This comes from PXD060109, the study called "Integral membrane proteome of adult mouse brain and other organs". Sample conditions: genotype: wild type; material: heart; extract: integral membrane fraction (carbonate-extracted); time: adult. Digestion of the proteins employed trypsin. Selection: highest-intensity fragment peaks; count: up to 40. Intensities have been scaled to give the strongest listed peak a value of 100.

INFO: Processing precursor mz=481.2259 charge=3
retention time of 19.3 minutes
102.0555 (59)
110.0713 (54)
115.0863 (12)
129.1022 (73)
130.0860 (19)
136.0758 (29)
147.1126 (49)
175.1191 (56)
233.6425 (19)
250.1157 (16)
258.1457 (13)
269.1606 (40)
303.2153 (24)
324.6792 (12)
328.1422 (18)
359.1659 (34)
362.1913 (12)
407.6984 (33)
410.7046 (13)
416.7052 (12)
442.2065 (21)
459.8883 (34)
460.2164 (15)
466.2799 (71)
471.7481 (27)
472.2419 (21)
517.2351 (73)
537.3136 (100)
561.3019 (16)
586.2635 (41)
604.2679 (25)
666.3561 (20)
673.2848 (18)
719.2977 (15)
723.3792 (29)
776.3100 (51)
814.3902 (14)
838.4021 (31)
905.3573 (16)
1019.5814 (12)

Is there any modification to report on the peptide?
Yes, it has formylation on S7.

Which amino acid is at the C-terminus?
R (arginine).

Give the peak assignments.
immonium E: 102.0555
immonium Y: 136.0758
y1: 175.1191
y3 2+: 233.6425
b5-H2O 2+: 250.1157
y4 2+: 269.1606
y2: 303.2153
y5-H2O 2+: 324.6792
b3: 359.1659
y6 2+: 362.1913
y7-H2O 2+: 410.7046
b4-H2O: 442.2065
b4: 460.2164
y3: 466.2799
b5: 517.2351
y4: 537.3136
b6-H2O: 586.2635
b6: 604.2679
y5: 666.3561
b7: 719.2977
y6: 723.3792
b8: 776.3100
y7: 838.4021
b9: 905.3573

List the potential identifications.
1. RSDTGSS[+27.9949]GEAYKR (highly likely)

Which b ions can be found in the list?
b3, b4, b5, b6, b7, b8 and b9.